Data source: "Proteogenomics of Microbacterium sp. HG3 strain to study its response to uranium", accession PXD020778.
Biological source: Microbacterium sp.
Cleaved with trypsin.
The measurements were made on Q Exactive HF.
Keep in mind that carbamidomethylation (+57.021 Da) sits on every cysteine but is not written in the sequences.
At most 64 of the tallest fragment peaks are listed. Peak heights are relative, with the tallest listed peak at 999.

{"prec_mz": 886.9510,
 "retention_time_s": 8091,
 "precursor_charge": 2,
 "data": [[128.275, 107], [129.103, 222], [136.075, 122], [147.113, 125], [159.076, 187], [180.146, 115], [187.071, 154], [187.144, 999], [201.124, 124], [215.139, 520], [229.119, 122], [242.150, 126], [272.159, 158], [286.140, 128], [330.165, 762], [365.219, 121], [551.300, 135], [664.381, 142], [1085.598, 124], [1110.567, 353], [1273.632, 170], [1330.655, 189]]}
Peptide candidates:
- TLDLGYMESVLWAFK (prob. 99%)
Mods: none
Precursor error: +1.1 ppm
Intensity explained: 81%
Bond coverage: 9 of 14
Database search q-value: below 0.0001
Protein: Isoleucine--tRNA ligase (ileS, A0A4Y4B5N8)
Position in protein: 160-174
Residues the ladder does not order: T1-L2, M7-V10, A13-F14
Peak assignments: a2 187.144 | b3 330.165 | b2 215.139 | y9 1110.567 | y1-18 129.103 | y11 1330.655 | y10 1273.632 | y5 664.381 | y4 551.300 | int(DLG) 286.140 | y1 147.113 | int(LD-28) 201.124 | int(LD) 229.119 | immonium Y 136.075 | y3 365.219